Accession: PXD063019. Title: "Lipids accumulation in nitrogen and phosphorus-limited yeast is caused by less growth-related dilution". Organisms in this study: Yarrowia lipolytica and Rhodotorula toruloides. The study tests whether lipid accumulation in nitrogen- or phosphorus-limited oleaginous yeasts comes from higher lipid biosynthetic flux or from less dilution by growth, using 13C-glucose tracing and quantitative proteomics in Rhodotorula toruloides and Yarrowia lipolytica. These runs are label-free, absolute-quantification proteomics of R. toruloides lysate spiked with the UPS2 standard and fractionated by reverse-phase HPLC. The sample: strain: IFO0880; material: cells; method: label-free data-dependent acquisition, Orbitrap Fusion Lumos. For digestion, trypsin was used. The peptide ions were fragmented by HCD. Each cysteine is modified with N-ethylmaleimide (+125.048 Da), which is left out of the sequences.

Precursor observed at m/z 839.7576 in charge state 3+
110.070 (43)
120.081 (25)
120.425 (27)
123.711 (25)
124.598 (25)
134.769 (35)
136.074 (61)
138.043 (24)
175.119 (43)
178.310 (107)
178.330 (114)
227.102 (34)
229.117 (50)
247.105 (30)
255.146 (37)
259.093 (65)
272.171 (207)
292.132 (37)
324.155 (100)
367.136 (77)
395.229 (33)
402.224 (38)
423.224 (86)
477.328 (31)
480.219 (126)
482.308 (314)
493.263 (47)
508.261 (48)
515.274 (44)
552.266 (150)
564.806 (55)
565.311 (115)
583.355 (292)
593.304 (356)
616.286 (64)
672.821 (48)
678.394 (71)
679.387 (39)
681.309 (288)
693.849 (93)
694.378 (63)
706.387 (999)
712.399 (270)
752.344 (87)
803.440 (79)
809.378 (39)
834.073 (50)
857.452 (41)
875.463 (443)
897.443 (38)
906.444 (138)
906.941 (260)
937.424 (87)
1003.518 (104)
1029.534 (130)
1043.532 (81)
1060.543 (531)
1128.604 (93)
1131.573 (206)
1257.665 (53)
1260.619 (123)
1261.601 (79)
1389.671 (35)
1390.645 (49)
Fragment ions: imm H 110.070, imm Y 136.074, y1 175.119, int. PE 227.102, int. EV 229.117, y2-NH3 255.146, int. EE 259.093, y2 272.171, int. PPE 324.155, b3 367.136, b7++ 402.224, int. PPEV 423.224, b4 480.219, y4 482.308, y8-H2O++ 493.263, b9++ 515.274, int. PPEVE 552.266, b10++ 564.806, a5 565.311, y5 583.355, b5 593.304, a6 678.394, int. PPEVEE 681.309, b12++ 693.849, b6 706.387, y6 712.399, b7 803.440, y7-H2O 857.452, y7 875.463, y16-H2O++ 897.443, y16++ 906.444, y16++ isotope 906.941, y8 1003.518, b9 1029.534, y9 1060.543, b10 1128.604, y10 1131.573, y11 1260.619, y12 1389.671
Peptide candidates:
1) NDHLLLPPEVEEAGQYETPLPR [0.99]
Mods: none
Chemical formula: C112H173N29O37
Theoretical neutral mass: 2516.2547 Da
Mass error: -1.5 ppm
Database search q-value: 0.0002
Measured neutral mass: 2516.251 Da